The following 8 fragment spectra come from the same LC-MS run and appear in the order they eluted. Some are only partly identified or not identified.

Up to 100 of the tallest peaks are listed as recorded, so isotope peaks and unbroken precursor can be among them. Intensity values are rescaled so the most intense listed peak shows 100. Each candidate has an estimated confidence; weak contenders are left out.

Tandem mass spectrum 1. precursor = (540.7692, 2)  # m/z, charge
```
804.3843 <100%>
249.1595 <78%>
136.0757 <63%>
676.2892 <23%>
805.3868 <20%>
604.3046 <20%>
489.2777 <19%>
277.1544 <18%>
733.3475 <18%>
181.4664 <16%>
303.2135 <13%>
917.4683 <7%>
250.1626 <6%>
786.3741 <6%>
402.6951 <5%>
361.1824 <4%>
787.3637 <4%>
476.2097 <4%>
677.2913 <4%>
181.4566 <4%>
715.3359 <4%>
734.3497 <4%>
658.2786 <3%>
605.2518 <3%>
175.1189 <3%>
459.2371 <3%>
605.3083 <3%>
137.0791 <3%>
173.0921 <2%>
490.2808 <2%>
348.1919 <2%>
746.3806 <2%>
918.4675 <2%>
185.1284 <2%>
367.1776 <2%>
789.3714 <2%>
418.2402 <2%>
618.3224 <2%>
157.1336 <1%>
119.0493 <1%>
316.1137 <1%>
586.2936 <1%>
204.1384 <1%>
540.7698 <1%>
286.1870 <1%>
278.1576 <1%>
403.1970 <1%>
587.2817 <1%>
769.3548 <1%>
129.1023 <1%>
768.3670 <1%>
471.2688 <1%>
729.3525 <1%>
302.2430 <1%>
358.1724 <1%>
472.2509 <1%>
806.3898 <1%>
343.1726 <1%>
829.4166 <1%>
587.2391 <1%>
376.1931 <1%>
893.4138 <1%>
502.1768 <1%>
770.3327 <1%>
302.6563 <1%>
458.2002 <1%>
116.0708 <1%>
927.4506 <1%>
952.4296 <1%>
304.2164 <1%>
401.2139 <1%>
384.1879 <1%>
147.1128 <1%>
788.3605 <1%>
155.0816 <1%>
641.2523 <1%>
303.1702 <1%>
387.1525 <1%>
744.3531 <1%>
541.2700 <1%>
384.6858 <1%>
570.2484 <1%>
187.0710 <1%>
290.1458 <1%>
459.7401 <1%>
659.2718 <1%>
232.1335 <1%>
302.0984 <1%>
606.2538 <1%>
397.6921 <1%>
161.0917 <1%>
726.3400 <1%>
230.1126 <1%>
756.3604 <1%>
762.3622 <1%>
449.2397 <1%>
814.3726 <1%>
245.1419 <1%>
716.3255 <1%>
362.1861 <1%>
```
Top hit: not identified
Precursor neutral mass: 1079.524 Da

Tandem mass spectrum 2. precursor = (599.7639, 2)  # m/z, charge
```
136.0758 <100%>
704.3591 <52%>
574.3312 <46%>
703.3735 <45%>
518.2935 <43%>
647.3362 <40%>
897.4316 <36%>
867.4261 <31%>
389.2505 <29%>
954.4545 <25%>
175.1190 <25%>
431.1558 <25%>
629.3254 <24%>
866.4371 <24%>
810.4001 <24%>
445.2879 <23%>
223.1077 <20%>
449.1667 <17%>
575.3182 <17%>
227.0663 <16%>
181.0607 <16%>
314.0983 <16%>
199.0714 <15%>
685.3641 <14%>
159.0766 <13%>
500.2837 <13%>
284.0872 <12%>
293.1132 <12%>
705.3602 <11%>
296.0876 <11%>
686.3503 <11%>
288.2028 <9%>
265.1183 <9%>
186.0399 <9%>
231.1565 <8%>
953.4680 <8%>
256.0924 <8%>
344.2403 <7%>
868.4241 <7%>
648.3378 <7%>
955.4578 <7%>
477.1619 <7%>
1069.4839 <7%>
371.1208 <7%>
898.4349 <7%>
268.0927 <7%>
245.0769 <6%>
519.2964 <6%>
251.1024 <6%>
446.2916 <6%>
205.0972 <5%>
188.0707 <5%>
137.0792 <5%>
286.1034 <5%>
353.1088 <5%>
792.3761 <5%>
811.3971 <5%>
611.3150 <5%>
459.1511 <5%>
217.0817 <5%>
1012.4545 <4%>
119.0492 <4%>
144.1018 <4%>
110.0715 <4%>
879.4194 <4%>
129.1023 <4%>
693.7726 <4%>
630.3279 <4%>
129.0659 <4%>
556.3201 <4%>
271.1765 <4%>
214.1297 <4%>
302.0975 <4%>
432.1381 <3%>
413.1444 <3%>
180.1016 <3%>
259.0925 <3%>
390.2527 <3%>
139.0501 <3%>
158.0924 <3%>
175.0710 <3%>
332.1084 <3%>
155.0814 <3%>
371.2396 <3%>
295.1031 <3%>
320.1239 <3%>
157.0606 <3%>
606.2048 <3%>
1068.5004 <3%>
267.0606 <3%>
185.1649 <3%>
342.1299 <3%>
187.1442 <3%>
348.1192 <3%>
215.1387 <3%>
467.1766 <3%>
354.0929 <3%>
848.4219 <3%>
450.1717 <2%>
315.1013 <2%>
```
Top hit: EDSYE[Carbamidomethyl]ETIR
Posterior probability: 0.70
Precursor neutral mass: 1197.513 Da
Fragment assignments: 175.1190 is y1, 288.2028 is y2, 389.2505 is y3, 518.2935 is y4, 704.3591 is y5, 867.4261 is y6, 954.4545 is y7, 1069.4839 is y8, 245.0769 is b2, 332.1084 is b3, 158.0924 is y1-NH3, 271.1765 is y2-NH3, 371.2396 is y3-H2O, 500.2837 is y4-H2O, 686.3503 is y5-H2O, 227.0663 is b2-H2O, 314.0983 is b3-H2O, 477.1619 is b4-H2O, 217.0817 is a2, 136.0758 is immonium Y, 137.0792 is immonium Y M+1, 315.1013 is b3-H2O M+1, 390.2527 is y3 M+1, 519.2964 is y4 M+1, 705.3602 is y5 M+1, 868.4241 is y6 M+1, 955.4578 is y7 M+1

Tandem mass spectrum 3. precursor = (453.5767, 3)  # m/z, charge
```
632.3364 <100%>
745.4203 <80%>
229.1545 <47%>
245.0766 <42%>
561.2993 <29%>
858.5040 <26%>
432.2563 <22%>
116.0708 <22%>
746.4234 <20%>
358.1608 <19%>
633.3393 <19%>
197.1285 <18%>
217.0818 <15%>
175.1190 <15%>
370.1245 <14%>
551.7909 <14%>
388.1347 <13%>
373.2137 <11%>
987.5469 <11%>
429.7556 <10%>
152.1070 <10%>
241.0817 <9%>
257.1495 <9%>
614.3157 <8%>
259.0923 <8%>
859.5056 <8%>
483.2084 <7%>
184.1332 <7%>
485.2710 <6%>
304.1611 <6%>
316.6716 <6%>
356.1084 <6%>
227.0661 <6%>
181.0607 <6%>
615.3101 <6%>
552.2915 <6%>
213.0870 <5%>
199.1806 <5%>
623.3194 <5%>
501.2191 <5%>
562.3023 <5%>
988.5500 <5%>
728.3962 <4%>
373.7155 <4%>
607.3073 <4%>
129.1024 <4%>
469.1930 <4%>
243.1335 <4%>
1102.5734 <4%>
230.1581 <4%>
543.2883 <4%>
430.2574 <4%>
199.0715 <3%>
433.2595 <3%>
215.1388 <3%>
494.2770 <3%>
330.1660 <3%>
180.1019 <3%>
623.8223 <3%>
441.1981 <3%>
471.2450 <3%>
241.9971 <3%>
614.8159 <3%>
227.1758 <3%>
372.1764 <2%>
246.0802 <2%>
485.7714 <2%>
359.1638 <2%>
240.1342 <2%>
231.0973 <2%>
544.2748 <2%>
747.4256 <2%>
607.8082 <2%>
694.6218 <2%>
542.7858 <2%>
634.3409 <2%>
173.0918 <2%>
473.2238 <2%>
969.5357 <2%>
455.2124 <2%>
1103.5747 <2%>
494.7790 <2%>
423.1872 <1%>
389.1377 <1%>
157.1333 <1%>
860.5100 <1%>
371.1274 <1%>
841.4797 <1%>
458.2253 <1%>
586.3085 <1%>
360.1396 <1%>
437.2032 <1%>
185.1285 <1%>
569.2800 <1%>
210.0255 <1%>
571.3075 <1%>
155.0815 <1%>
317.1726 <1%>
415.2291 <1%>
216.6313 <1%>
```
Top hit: LE[Methyl]DELLAEKER
Posterior probability: 0.90
PTMs: methylation on E2 | Theoretical neutral mass: 1357.7089 Da | Matched intensity: 84% | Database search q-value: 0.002 | Precursor neutral mass: 1357.708 Da | Stretches of unproven order: none
Fragment assignments: 175.1190 is y1, 304.1611 is y2, 432.2563 is y3, 216.6313 is y3++, 561.2993 is y4, 632.3364 is y5, 316.6716 is y5++, 745.4203 is y6, 373.2137 is y6++, 858.5040 is y7, 429.7556 is y7++, 987.5469 is y8, 494.2770 is y8++, 1102.5734 is y9, 551.7909 is y9++, 623.3194 is y10++, 257.1495 is b2, 372.1764 is b3, 501.2191 is b4, 415.2291 is y3-NH3, 543.2883 is y4-H2O, 544.2748 is y4-NH3, 615.3101 is y5-NH3, 728.3962 is y6-NH3, 841.4797 is y7-NH3, 969.5357 is y8-H2O, 485.2710 is y8-H2O++, 542.7858 is y9-H2O++, 483.2084 is b4-H2O, 229.1545 is a2, 473.2238 is a4, 157.1333 is int. LA-CO, 185.1285 is int. LA, 199.1806 is int. LL-CO, 215.1388 is int. EL-CO, 217.0818 is int. DE-CO, 227.0661 is int. DE-H2O, 227.1758 is int. LL, 231.0973 is int. E[Methyl]D-CO, 241.0817 is int. E[Methyl]D-H2O, 243.1335 is int. EL, 245.0766 is int. DE, 259.0923 is int. E[Methyl]D, 358.1608 is int. DEL, 370.1245 is int. E[Methyl]DE-H2O, 388.1347 is int. E[Methyl]DE, 458.2253 is int. AEKE, 471.2450 is int. DELL, 230.1581 is a2 M+1, 246.0802 is int. DE M+1, 317.1726 is y5++ M+1, 359.1638 is int. DEL M+1, 371.1274 is int. E[Methyl]DE-H2O M+1, 373.7155 is y6++ M+1, 389.1377 is int. E[Methyl]DE M+1, 430.2574 is y7++ M+1, 433.2595 is y3 M+1, 485.7714 is y8-H2O++ M+1, 494.7790 is y8++ M+1, 552.2915 is y9++ M+1, 562.3023 is y4 M+1, 623.8223 is y10++ M+1, 633.3393 is y5 M+1, 634.3409 is y5 M+2, 746.4234 is y6 M+1, 747.4256 is y6 M+2, 859.5056 is y7 M+1, 860.5100 is y7 M+2, 988.5500 is y8 M+1, 1103.5747 is y9 M+1

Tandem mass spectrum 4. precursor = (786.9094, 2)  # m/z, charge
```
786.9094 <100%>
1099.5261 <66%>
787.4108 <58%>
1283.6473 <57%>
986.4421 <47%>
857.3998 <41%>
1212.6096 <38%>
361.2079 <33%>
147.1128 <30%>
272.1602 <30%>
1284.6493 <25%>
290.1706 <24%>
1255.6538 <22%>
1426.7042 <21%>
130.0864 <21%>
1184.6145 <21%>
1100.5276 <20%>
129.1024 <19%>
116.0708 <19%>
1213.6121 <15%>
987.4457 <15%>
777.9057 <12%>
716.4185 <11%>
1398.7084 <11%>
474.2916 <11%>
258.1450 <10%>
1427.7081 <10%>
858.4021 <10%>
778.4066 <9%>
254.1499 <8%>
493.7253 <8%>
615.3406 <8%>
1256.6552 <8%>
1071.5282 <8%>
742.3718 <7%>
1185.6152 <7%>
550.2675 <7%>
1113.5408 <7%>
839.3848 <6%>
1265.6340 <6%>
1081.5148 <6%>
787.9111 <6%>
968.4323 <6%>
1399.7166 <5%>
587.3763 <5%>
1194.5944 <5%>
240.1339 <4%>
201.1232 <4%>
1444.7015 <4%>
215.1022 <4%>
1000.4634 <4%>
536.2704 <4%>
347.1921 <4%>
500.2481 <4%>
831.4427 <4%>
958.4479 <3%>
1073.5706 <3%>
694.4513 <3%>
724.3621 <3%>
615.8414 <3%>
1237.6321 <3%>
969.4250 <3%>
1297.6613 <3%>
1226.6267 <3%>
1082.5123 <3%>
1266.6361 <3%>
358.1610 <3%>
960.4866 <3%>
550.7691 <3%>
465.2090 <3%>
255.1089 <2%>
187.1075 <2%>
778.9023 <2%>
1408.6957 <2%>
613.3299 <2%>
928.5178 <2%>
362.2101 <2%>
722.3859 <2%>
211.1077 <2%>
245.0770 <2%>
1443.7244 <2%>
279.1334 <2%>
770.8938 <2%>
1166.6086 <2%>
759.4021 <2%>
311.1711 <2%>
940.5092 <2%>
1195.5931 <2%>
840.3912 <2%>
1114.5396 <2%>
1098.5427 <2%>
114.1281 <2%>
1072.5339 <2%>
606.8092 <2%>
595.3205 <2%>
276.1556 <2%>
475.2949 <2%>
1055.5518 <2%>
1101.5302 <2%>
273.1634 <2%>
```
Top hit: EVDRLEDELLAE[Methyl]K
Posterior probability: 0.90
PTMs: methylation on E12 | Theoretical neutral mass: 1571.8043 Da | Matched intensity: 90% | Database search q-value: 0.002 | Precursor neutral mass: 1571.804 Da | Stretches of unproven order: V2-D3
Fragment assignments: 147.1128 is y1, 290.1706 is y2, 361.2079 is y3, 474.2916 is y4, 587.3763 is y5, 716.4185 is y6, 831.4427 is y7, 960.4866 is y8, 1073.5706 is y9, 615.3406 is y10++, 722.3859 is y12++, 500.2481 is b4, 613.3299 is b5, 742.3718 is b6, 857.3998 is b7, 986.4421 is b8, 493.7253 is b8++, 1099.5261 is b9, 550.2675 is b9++, 1212.6096 is b10, 606.8092 is b10++, 1283.6473 is b11, 1426.7042 is b12, 129.1024 is y1-H2O, 130.0864 is y1-NH3, 272.1602 is y2-H2O, 1055.5518 is y9-H2O, 211.1077 is b2-H2O, 595.3205 is b5-H2O, 724.3621 is b6-H2O, 839.3848 is b7-H2O, 968.4323 is b8-H2O, 1081.5148 is b9-H2O, 1194.5944 is b10-H2O, 1265.6340 is b11-H2O, 1408.6957 is b12-H2O, 201.1232 is a2, 958.4479 is a8, 1071.5282 is a9, 1184.6145 is a10, 1255.6538 is a11, 1398.7084 is a12, 777.9057 is precursor-H2O++, 786.9094 is precursor++, 187.1075 is int. VD-CO, 215.1022 is int. VD, 245.0770 is int. ED, 358.1610 is int. LED, 273.1634 is y2-H2O M+1, 362.2101 is y3 M+1, 475.2949 is y4 M+1, 550.7691 is b9++ M+1, 615.8414 is y10++ M+1, 778.4066 is precursor-H2O++ M+1, 778.9023 is precursor-H2O++ M+2, 787.4108 is precursor++ M+1, 787.9111 is precursor++ M+2, 840.3912 is b7-H2O M+1, 858.4021 is b7 M+1, 987.4457 is b8 M+1, 1072.5339 is a9 M+1, 1082.5123 is b9-H2O M+1, 1100.5276 is b9 M+1, 1101.5302 is b9 M+2, 1185.6152 is a10 M+1, 1195.5931 is b10-H2O M+1, 1213.6121 is b10 M+1, 1256.6552 is a11 M+1, 1266.6361 is b11-H2O M+1, 1284.6493 is b11 M+1, 1399.7166 is a12 M+1, 1427.7081 is b12 M+1

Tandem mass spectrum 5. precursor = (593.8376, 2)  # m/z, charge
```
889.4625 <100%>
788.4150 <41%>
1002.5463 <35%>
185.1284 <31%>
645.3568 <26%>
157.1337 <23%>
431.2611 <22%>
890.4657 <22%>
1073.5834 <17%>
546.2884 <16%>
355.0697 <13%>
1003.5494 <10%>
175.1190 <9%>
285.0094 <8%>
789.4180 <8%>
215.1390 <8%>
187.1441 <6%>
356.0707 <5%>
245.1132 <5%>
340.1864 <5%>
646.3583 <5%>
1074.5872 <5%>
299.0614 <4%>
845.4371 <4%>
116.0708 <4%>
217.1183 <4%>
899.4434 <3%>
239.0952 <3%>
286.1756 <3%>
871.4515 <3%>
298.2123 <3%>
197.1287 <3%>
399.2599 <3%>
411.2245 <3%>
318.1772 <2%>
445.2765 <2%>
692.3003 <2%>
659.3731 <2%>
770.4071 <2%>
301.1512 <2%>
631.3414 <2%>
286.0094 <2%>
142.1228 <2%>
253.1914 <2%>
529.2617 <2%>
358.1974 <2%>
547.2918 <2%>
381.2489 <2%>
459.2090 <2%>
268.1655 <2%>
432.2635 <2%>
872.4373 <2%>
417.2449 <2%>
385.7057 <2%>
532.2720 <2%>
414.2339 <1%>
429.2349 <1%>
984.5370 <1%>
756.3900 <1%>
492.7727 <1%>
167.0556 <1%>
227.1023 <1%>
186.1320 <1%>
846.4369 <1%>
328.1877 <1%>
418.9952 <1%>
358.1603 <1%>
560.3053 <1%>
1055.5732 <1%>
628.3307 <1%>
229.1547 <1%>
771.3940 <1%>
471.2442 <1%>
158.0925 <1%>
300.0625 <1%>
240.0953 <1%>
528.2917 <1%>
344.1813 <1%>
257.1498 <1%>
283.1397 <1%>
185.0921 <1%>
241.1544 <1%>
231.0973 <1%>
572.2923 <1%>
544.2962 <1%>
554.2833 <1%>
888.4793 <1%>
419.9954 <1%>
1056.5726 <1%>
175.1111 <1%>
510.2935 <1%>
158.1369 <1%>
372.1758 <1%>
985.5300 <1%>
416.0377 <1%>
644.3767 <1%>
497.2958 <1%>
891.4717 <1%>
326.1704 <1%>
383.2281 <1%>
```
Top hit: LAITE[Methyl]VDLE[Methyl]R
Posterior probability: 0.90
PTMs: methylation on E5 and methylation on E9 | Theoretical neutral mass: 1185.6605 Da | Matched intensity: 84% | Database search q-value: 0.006 | Precursor neutral mass: 1185.661 Da | Stretches of unproven order: none
Fragment assignments: 175.1190 is y1, 318.1772 is y2, 431.2611 is y3, 546.2884 is y4, 645.3568 is y5, 788.4150 is y6, 889.4625 is y7, 1002.5463 is y8, 1073.5834 is y9, 185.1284 is b2, 298.2123 is b3, 399.2599 is b4, 158.0925 is y1-NH3, 301.1512 is y2-NH3, 414.2339 is y3-NH3, 529.2617 is y4-NH3, 628.3307 is y5-NH3, 770.4071 is y6-H2O, 771.3940 is y6-NH3, 385.7057 is y6-H2O++, 871.4515 is y7-H2O, 872.4373 is y7-NH3, 984.5370 is y8-H2O, 492.7727 is y8-H2O++, 1055.5732 is y9-H2O, 528.2917 is y9-H2O++, 381.2489 is b4-H2O, 157.1337 is a2, 187.1441 is int. IT-CO, 197.1287 is int. IT-H2O, 215.1390 is int. IT, 217.1183 is int. TE[Methyl]-CO, 227.1023 is int. TE[Methyl]-H2O, 229.1547 is int. LE[Methyl]-CO, 245.1132 is int. TE[Methyl], 257.1498 is int. LE[Methyl], 268.1655 is int. AIT-H2O, 286.1756 is int. AIT, 326.1704 is int. TE[Methyl]V-H2O, 328.1877 is int. VDL, 340.1864 is int. ITE[Methyl]-H2O, 344.1813 is int. TE[Methyl]V, 358.1603 is int. E[Methyl]VD, 358.1974 is int. ITE[Methyl], 372.1758 is int. DLE[Methyl], 429.2349 is int. AITE[Methyl], 459.2090 is int. TE[Methyl]VD, 471.2442 is int. E[Methyl]VDL, 158.1369 is a2 M+1, 186.1320 is b2 M+1, 432.2635 is y3 M+1, 547.2918 is y4 M+1, 646.3583 is y5 M+1, 789.4180 is y6 M+1, 890.4657 is y7 M+1, 891.4717 is y7 M+2, 1003.5494 is y8 M+1, 1056.5726 is y9-H2O M+1, 1074.5872 is y9 M+1

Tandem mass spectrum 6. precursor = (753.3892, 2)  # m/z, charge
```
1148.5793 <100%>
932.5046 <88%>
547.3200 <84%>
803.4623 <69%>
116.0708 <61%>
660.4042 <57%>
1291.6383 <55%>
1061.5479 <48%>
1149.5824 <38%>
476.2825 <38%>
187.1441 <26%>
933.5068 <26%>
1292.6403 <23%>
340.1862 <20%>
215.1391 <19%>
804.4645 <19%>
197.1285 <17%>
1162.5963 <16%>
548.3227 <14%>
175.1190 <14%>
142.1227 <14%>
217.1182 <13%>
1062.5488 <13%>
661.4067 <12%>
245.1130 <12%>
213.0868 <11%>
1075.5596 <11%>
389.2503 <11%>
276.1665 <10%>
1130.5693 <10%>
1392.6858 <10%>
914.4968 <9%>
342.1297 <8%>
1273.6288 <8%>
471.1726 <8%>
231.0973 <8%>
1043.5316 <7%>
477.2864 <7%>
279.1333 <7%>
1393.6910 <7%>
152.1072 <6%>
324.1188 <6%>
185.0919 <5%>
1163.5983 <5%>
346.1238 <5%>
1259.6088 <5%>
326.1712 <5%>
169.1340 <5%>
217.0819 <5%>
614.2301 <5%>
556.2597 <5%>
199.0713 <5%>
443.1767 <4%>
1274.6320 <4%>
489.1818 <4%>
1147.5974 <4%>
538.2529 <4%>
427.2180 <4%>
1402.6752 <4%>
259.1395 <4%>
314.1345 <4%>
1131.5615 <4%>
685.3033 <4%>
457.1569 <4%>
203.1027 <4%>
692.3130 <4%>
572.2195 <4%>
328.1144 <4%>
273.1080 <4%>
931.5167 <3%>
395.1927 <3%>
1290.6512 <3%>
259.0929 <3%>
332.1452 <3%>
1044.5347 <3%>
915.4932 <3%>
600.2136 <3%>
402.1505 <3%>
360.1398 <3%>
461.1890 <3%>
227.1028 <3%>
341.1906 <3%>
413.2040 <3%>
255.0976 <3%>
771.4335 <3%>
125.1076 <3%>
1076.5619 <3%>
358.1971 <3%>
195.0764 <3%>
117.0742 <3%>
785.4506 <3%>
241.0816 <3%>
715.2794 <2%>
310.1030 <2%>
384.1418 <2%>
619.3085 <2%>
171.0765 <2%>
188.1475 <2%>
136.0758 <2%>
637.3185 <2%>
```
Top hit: not identified
Precursor neutral mass: 1504.764 Da

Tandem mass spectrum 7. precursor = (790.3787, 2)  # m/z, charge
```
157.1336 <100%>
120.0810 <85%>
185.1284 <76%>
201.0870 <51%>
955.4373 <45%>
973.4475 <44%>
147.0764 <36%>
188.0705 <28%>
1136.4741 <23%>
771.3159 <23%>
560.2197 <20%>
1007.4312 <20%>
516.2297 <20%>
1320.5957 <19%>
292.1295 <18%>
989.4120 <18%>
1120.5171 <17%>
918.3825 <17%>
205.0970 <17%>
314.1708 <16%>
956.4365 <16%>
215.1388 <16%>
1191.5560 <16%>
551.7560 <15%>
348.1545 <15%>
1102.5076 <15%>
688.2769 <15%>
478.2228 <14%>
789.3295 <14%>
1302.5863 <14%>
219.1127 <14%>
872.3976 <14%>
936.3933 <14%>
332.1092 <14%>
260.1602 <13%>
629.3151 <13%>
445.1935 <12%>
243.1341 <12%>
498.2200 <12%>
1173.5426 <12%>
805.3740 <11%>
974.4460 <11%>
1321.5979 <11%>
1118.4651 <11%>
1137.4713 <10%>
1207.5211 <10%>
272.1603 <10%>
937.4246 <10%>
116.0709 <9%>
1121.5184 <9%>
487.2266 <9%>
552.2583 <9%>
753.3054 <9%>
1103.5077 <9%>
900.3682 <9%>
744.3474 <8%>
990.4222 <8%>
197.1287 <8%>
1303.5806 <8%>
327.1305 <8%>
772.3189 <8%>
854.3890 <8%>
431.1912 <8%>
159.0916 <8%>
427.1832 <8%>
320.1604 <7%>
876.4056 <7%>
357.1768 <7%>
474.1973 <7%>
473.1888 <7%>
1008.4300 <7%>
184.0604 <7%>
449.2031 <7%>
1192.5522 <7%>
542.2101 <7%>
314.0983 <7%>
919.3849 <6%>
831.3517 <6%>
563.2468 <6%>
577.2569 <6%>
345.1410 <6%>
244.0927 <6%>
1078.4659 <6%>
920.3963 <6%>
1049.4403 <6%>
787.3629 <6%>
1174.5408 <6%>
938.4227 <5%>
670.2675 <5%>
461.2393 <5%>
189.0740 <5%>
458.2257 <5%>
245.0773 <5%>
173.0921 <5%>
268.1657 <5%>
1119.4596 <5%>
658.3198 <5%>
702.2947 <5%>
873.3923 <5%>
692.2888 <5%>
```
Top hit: AISDELDQTFAELAG
Posterior probability: 0.99
PTMs: none | Theoretical neutral mass: 1578.7413 Da | Matched intensity: 62% | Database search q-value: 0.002 | Precursor neutral mass: 1578.743 Da | Stretches of unproven order: A1-I2, D4-E5, A14-G15
Fragment assignments: 147.0764 is y2, 260.1602 is y3, 185.1284 is b2, 272.1603 is b3, 516.2297 is b5, 629.3151 is b6, 744.3474 is b7, 872.3976 is b8, 973.4475 is b9, 1120.5171 is b10, 1191.5560 is b11, 1320.5957 is b12, 498.2200 is b5-H2O, 854.3890 is b8-H2O, 955.4373 is b9-H2O, 1102.5076 is b10-H2O, 1173.5426 is b11-H2O, 1302.5863 is b12-H2O, 157.1336 is a2, 173.0921 is int. AE-CO, 201.0870 is int. AE, 215.1388 is int. EL-CO, 219.1127 is int. FA, 243.1341 is int. EL, 244.0927 is int. DQ, 245.0773 is int. DE, 314.0983 is int. SDE-H2O, 314.1708 is int. AEL, 320.1604 is int. TFA, 327.1305 is int. DQT-H2O, 332.1092 is int. SDE, 345.1410 is int. DQT, 348.1545 is int. FAE, 357.1768 is int. LDQ, 445.1935 is int. ISDE, 449.2031 is int. TFAE, 458.2257 is int. LDQT, 461.2393 is int. FAEL, 473.1888 is int. DELD, 120.0810 is immonium F, 956.4365 is b9-H2O M+1, 974.4460 is b9 M+1, 1103.5077 is b10-H2O M+1, 1121.5184 is b10 M+1, 1174.5408 is b11-H2O M+1, 1192.5522 is b11 M+1, 1303.5806 is b12-H2O M+1, 1321.5979 is b12 M+1

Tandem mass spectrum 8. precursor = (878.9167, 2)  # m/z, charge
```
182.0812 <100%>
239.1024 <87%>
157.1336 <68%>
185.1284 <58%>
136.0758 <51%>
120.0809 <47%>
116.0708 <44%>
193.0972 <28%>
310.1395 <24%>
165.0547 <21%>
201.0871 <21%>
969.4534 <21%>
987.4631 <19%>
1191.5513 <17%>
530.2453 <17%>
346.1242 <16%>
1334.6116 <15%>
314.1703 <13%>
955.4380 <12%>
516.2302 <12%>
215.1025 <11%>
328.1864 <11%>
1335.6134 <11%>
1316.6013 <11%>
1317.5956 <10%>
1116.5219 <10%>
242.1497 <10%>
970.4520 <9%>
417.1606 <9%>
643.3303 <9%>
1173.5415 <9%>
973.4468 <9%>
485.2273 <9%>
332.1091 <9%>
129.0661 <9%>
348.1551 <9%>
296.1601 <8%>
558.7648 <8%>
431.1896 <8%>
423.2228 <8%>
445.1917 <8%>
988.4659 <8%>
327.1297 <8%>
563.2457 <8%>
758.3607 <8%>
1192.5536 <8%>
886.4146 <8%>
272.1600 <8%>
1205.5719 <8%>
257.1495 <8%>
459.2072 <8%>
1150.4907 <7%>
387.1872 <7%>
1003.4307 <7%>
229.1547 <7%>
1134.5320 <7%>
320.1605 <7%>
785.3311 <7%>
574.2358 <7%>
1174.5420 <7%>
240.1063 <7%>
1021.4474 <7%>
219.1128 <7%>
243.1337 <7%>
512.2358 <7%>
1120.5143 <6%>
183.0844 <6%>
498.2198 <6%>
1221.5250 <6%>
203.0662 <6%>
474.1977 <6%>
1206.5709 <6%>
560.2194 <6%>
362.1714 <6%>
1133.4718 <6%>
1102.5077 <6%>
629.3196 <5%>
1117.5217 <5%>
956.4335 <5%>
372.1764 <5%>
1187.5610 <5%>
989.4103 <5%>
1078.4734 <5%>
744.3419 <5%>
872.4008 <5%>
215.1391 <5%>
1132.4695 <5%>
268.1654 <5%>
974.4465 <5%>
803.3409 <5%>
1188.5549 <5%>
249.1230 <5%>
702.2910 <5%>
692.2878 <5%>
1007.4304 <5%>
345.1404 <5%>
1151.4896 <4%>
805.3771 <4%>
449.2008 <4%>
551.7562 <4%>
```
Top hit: AISDE[Methyl]LDQTFAELAGY
Posterior probability: 0.70
Competing matches: AISDELDQTFAE[Methyl]LAGY (0.15)
Precursor neutral mass: 1755.819 Da
Fragment assignments for the first candidate: 182.0812 is y1, 239.1024 is y2, 310.1395 is y3, 423.2228 is y4, 185.1284 is b2, 272.1600 is b3, 387.1872 is b4, 530.2453 is b5, 643.3303 is b6, 758.3607 is b7, 886.4146 is b8, 987.4631 is b9, 1134.5320 is b10, 1205.5719 is b11, 1334.6116 is b12, 512.2358 is b5-H2O, 969.4534 is b9-H2O, 1116.5219 is b10-H2O, 1187.5610 is b11-H2O, 1316.6013 is b12-H2O, 157.1336 is a2, 129.0661 is int. AG, 201.0871 is int. AE, 203.0662 is int. SD, 215.1391 is int. EL-CO, 219.1128 is int. FA, 229.1547 is int. E[Methyl]L-CO, 242.1497 is int. LAG, 243.1337 is int. EL, 249.1230 is int. TF, 257.1495 is int. E[Methyl]L, 296.1601 is int. AEL-H2O, 314.1703 is int. AEL, 320.1605 is int. TFA, 327.1297 is int. DQT-H2O, 345.1404 is int. DQT, 346.1242 is int. SDE[Methyl], 348.1551 is int. FAE, 372.1764 is int. DE[Methyl]L, 449.2008 is int. TFAE, 459.2072 is int. ISDE[Methyl], 120.0809 is immonium F, 136.0758 is immonium Y, 183.0844 is y1 M+1, 240.1063 is y2 M+1, 970.4520 is b9-H2O M+1, 988.4659 is b9 M+1, 1117.5217 is b10-H2O M+1, 1188.5549 is b11-H2O M+1, 1206.5709 is b11 M+1, 1317.5956 is b12-H2O M+1, 1335.6134 is b12 M+1

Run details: For digestion, trypsin was used. Measurements were performed with Orbitrap Exploris 240 as the instrument.